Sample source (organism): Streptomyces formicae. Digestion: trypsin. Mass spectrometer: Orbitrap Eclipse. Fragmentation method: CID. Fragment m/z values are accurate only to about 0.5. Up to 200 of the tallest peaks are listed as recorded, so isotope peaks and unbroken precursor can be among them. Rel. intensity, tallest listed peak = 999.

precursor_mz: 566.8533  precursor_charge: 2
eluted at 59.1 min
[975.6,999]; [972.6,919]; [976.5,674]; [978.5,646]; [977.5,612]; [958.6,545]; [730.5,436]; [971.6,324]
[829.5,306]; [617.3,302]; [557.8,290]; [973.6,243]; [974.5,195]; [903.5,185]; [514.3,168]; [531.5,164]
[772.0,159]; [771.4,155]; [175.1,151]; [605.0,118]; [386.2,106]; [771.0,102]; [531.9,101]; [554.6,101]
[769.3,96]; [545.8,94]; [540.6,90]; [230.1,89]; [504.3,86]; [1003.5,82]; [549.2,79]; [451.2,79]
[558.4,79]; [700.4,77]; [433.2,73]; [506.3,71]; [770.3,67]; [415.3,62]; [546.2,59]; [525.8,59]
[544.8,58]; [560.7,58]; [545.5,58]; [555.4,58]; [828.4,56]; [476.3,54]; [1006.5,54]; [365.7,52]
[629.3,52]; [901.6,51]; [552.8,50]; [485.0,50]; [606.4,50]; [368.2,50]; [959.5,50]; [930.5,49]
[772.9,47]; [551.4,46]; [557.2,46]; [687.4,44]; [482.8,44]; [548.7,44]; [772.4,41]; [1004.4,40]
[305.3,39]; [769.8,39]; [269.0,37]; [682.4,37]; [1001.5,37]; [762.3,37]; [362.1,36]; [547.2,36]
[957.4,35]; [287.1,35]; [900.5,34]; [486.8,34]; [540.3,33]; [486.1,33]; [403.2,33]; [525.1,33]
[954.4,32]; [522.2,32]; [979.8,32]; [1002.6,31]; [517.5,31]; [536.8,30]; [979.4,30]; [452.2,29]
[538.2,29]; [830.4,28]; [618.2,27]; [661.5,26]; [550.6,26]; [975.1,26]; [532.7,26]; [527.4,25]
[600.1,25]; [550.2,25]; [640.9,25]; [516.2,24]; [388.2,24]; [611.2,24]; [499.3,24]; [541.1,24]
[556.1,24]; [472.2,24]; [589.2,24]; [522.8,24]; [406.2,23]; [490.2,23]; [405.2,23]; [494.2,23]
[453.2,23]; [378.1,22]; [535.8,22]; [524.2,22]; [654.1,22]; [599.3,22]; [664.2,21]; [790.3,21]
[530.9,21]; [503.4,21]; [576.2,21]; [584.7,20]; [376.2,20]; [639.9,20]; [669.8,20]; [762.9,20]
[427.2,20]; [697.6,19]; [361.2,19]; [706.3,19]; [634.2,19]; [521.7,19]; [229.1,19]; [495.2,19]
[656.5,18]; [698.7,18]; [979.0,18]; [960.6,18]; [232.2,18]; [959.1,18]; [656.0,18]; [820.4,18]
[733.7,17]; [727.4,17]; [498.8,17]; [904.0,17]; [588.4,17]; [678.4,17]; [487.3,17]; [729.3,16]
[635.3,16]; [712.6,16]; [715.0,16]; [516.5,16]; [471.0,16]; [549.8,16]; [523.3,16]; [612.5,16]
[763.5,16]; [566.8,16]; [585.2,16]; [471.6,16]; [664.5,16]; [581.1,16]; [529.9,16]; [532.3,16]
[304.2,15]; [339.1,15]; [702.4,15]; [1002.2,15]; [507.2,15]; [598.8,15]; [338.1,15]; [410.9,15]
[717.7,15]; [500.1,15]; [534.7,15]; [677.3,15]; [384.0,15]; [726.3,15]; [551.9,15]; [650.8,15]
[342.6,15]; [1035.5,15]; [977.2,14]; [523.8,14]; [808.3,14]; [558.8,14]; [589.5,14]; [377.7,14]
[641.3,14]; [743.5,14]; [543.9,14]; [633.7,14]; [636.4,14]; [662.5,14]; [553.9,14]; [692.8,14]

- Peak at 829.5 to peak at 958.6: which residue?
  The residue mass of glutamate (E) is 129.0, which matches the gap of 129.1.

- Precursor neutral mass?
  Multiplying (m/z − 1.00728) by 2 gives a neutral mass of 1131.692 Da.

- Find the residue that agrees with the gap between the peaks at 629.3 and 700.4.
  The gap amounts to 71.1; the matching residue is alanine (A) at residue mass 71.0.

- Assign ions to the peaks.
  y1 175.1 | y3 403.2 | y5 629.3 | y6 700.4 | y7 771.4 | b2 433.2 | b3 504.3 | b4 617.3 | b5 730.5 | b6 829.5 | b7 958.6 | y2-NH3 287.1 | y4-NH3 499.3 | y6-H2O 682.4 | b2-H2O 415.3 | a2 405.2 | a3 476.3 | y3-NH3 or y7++ 386.2 | precursor-H2O++ 557.8 | b4 iso1 618.2 | b6 iso1 830.4

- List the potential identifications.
  (+304.21)-GAALIVER (almost certain)

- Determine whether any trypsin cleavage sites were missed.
  No.